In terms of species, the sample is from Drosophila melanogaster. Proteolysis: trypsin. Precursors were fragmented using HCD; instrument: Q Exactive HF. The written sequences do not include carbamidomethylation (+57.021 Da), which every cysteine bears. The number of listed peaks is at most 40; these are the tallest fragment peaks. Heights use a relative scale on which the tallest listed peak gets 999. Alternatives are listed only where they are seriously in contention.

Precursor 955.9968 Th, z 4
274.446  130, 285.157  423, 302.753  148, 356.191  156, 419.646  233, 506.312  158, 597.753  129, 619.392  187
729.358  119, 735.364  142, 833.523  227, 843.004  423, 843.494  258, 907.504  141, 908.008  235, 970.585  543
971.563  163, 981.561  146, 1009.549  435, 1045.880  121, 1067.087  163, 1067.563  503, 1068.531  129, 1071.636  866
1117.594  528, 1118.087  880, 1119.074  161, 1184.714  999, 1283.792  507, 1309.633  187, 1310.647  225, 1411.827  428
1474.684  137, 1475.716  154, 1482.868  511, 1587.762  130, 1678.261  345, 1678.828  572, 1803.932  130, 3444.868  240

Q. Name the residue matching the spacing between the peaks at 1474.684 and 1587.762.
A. Gap: 113.078 | Match: leucine or isoleucine (L/I) | Residue mass: 113.084

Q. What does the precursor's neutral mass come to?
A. Taking the proton mass 1.00728 off the m/z and then multiplying by 4 gives 3819.958 Da.

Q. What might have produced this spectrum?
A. GLNAAELTSHTMTFLTDGFETTAQVLTHTLLFLAR
Reliability: 99%

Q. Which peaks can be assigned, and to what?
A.
y4 506.312
y5 619.392
y7 833.523
y8 970.585
y9 1071.636
y10 1184.714
y11 1283.792
y12 1411.827
y13 1482.868
y15++ 843.004
y16++ 907.504
y18++ 1009.549
y19++ 1067.087
y20++ 1117.594
b3 285.157
b4 356.191
b14 1474.684
b15 1587.762
b13-H2O 1309.633
y16++ isotope 908.008
y20++ isotope 1118.087
b13-H2O isotope 1310.647

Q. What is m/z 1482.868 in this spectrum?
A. m/z 1482.868 is identified as y13, representing the last 13 residues (AQVLTHTLLFLAR), charge 1+.

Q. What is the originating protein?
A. Probable cytochrome P450 28d1 (Cyp28d1, Q9VMT5), residues 290 to 324.